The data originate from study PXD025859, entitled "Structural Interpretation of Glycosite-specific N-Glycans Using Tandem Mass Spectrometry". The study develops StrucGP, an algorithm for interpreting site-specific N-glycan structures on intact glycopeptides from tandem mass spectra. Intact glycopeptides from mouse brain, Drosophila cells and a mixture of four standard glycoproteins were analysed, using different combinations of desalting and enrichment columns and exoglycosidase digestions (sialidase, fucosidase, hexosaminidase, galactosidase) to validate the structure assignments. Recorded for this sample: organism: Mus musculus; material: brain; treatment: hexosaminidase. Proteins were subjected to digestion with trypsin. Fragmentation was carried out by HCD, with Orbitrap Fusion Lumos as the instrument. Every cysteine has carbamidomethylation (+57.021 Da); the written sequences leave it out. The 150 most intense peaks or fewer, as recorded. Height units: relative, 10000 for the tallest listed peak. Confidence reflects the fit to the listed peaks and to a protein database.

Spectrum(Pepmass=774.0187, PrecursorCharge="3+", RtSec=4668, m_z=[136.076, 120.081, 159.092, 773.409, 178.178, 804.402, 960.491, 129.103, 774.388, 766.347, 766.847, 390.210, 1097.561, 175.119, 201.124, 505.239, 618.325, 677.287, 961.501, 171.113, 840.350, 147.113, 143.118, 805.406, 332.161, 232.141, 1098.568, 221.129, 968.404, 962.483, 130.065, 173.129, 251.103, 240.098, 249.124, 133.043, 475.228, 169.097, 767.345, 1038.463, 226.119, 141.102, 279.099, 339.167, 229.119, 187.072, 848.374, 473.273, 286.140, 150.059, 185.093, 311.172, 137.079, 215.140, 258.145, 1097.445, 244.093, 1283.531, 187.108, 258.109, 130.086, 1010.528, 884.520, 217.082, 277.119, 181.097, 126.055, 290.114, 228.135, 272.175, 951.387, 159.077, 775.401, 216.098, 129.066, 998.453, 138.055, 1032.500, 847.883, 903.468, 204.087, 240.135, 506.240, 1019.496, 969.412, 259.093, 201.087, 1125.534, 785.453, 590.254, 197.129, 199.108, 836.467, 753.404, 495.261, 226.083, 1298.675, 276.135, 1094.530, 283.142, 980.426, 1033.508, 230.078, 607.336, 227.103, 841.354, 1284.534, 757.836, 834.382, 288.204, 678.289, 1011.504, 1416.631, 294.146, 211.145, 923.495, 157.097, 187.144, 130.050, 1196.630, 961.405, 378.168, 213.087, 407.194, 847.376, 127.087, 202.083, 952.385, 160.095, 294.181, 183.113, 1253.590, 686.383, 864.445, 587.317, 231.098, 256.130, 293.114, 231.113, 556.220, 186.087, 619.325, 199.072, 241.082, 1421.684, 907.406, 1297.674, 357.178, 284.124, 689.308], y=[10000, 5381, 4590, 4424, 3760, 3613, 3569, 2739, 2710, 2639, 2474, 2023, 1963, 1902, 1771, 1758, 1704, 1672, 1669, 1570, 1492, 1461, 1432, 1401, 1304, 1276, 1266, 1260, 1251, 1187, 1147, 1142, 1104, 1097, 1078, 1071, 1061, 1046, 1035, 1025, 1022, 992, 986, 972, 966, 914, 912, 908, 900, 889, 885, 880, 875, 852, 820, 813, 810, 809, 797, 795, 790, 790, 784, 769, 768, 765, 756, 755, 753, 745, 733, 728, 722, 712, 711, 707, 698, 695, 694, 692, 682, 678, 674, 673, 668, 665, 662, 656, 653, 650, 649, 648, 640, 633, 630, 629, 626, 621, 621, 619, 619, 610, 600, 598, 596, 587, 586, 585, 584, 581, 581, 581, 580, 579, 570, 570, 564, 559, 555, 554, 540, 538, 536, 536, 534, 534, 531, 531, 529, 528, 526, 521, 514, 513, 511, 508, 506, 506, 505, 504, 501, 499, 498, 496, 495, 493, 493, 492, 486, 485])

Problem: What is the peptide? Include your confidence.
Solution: QQYQATGFLWEQYSDQDGR (secure, 99%)

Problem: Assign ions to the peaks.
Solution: imm. F at 120.081 | imm. Y at 136.076 | imm. Y isotope at 137.079 | imm. W at 159.092 | imm. W isotope at 160.095 | y1+ at 175.119 | y2+ at 232.141 | b2-NH3+ at 240.098 | y4+ at 475.228 | y5+ at 590.254 | y6+ at 677.287 | y6+ isotope at 678.289 | y7+ at 840.350 | y7+ isotope at 841.354 | y8-NH3+ at 951.387 | y8-NH3+ isotope at 952.385 | y8+ at 968.404 | y8+ isotope at 969.412 | b9-H2O+ at 1019.496 | y9+ at 1097.445 | y10+ at 1283.531 | y10+ isotope at 1284.534

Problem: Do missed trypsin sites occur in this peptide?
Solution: None were missed.

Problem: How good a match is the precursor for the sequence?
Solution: With a calculated m/z of 774.0137, the error comes to +6.5 ppm.

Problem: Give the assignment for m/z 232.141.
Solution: You are looking at y2+ at m/z 232.141, which corresponds to the last 2 residues (GR), charge 1+.

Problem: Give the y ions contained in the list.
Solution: y1, y2, y4, y5, y6, y7, y8, y9 and y10.